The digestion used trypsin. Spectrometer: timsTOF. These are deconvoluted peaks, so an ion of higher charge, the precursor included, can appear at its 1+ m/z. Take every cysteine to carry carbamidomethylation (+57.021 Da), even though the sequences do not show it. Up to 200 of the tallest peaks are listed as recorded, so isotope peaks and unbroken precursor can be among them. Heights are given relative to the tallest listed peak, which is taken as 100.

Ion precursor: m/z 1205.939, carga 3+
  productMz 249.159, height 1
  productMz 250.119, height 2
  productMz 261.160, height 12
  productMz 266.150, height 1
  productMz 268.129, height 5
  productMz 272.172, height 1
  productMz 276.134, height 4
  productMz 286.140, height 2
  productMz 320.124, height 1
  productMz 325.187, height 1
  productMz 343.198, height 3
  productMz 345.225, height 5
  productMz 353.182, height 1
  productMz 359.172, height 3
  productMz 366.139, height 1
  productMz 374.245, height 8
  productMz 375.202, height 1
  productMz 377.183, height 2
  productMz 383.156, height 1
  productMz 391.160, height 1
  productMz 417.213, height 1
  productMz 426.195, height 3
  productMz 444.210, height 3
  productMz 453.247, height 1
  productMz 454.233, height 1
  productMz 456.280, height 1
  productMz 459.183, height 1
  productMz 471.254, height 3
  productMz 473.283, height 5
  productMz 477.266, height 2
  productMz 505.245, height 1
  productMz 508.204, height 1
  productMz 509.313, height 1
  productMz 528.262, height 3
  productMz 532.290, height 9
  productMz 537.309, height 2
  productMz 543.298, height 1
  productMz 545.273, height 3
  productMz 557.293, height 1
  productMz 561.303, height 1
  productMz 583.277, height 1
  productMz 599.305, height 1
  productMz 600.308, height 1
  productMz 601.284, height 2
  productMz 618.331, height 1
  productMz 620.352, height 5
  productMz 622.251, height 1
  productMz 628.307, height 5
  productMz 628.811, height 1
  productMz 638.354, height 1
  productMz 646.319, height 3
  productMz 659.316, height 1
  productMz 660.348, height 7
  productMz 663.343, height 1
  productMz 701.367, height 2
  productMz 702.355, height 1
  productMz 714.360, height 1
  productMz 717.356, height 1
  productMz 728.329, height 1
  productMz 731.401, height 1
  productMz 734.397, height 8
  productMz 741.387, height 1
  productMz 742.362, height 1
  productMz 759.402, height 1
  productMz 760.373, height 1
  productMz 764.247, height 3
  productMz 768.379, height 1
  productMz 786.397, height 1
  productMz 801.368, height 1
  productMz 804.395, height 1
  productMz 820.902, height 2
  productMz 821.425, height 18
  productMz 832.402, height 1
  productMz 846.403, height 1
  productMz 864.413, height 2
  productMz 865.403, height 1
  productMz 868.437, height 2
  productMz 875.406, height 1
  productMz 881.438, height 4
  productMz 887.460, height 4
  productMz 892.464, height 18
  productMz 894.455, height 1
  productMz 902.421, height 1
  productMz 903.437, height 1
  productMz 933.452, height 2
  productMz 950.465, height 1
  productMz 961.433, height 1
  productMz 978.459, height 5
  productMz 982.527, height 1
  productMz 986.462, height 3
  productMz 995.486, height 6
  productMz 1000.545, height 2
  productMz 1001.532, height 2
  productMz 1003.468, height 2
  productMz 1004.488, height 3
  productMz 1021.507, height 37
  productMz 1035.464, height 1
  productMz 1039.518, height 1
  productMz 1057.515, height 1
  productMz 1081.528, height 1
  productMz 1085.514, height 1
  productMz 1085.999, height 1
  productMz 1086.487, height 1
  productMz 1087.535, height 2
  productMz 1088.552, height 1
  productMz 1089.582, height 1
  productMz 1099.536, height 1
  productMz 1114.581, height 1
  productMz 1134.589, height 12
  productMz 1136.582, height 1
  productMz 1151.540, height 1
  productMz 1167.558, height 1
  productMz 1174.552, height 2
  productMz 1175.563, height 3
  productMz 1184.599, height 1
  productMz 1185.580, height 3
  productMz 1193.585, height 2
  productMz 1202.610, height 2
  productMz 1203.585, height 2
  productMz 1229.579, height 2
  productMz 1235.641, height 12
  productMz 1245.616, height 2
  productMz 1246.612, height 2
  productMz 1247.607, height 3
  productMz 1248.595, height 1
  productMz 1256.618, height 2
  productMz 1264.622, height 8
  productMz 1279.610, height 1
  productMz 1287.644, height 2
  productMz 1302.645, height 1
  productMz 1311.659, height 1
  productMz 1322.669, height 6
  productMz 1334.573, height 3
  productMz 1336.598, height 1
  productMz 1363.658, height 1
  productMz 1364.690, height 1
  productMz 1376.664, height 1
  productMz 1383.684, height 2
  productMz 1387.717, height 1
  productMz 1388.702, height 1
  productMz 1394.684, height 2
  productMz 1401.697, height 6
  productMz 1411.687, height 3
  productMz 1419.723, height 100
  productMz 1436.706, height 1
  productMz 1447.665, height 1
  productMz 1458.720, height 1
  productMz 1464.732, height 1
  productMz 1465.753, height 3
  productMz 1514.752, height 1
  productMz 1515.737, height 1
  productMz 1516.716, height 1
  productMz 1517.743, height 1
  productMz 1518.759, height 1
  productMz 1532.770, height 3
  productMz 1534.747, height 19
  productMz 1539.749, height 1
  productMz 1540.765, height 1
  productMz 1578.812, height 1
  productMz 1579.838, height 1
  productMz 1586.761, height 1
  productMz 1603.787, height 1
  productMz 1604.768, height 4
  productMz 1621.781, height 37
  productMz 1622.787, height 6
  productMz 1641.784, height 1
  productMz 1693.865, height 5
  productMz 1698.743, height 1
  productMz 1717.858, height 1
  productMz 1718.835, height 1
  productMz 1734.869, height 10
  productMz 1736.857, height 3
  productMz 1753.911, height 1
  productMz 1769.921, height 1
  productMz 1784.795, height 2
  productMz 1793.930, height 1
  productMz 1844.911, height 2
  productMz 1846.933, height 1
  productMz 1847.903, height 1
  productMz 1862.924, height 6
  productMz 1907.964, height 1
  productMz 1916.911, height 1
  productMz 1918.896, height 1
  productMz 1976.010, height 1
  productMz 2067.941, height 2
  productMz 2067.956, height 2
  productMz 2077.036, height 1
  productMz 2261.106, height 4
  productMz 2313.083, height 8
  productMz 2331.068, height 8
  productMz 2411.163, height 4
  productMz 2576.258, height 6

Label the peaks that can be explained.
345.225 y3 +VAR, 473.283 y4 +Q, 620.352 y5 +F, 734.397 y6 +N, 821.425 y7 +S, 892.464 y8 +A, 1021.507 y9 +E, 1134.589 y10 +I, 1235.641 y11 +T, 1322.669 y12 +S, 1419.723 y13 +P, 1534.747 y14 +D, 1621.781 y15 +S, 1734.869 y16 +L, 1862.924 y17 +Q, 1976.010 y18 +L, 1081.528 y29 3+, 261.160 b2 +FL, 374.245 b3 +L, 537.309 b4 +Y, 638.354 b5 +T, 881.438 b7 +NE, 995.486 b8 +N, 1193.585 b10 +PT, 1264.622 b11 +A, 1411.687 b12 +F, 1539.749 b13 +Q, 804.395 y7-NH3, 1004.488 y9-NH3, 701.367 y13-H2O 2+, 1604.768 y15-NH3, 1844.911 y17-H2O, 1302.645 y24-NH3 2+, 864.413 b7-NH3, 978.459 b8-NH3, 1246.612 b11-H2O, 1736.857 b15-NH3, 509.313 a4, 268.129 int(PST-H2O), 276.134 int(FQ), 286.140 int(PST), 325.187 int(QTL-H2O), 343.198 int(QTL), 359.172 int(FQT-H2O), 375.202 int(FQV), 377.183 int(FQT), 417.213 int(PTAF), 444.210 int(QLSD), 456.280 int(TLQL), 459.183 int(TNEN), 471.254 int(QTLQ), 508.204 int(YTNE), 545.273 int(PTAFQ), 599.305 int(PSTIEA), 646.319 int(PTAFQT), 1247.607 b11-H2O 13C, 1622.787 y15 13C

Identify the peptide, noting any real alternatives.
FLLYTNENPTAFQTLQLSDPSTIEASNFQVAR (0.99)